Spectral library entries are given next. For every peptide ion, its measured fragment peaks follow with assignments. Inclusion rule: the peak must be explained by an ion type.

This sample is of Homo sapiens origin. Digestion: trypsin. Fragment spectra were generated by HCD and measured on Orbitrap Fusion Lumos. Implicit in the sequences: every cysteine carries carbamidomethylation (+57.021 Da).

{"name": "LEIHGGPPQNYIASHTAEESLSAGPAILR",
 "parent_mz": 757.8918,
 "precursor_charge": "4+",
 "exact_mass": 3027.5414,
 "productMz": [136.076,173.128,175.119,201.123,216.098,285.192,288.203,297.156,313.702,392.736,401.216,472.324,522.266,569.377,603.799,607.320,626.398,639.316,639.647,660.341,682.330,697.435,711.338,753.390,753.641,778.043,784.467,820.732,893.946,897.551,929.489,958.467,984.582,1022.990,1041.532,1057.500,1066.505,1114.042,1114.542,1123.047,1157.557,1230.595,1319.674],
 "RelativeIntensity": [21,5,11,10,9,27,9,7,10,5,4,7,7,57,8,7,100,4,6,6,6,44,11,13,15,7,73,7,8,5,10,16,4,25,4,49,43,8,13,9,20,6,4],
 "ion": ["imm. Y","int(SL-CO)","y_1","int(SL)","int(SAG)","y_5++","y_2","int(AGPA)","y_6++","y_8++","b_8++","y_4","b_10++","y_5","b_11++","b_6","y_6","b_18+++","b_18+++ isotope","b_12++","b_19+++","y_7","b_20+++","p-H2O++++","p-NH3++++","b_22+++","y_8","b_24+++","b_17++","y_9","b_9","b_18++","y_10","b_19++","y_20-H2O++","b_20-H2O++","b_20++","b_21-H2O++","b_21-NH3++","b_21++","b_22-H2O++","b_24++","b_12"]}
Assignment confidence: 99%

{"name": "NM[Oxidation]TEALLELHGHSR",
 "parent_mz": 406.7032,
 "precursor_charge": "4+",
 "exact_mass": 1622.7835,
 "productMz": [110.071,175.119,262.086,262.151,297.148,353.691,399.210,409.207,418.212,456.231,474.754,492.176,545.202,563.213,593.290,706.372],
 "RelativeIntensity": [26,7,23,8,51,41,10,37,44,53,100,23,14,35,32,12],
 "ion": ["imm. H","y_1","b_2","y_2","y_5++","y_6++","y_3","y_7-H2O++","y_7++","y_4","y_8++","b_4","b_5-H2O","b_5","y_5","y_6"]}
Assignment confidence: 99%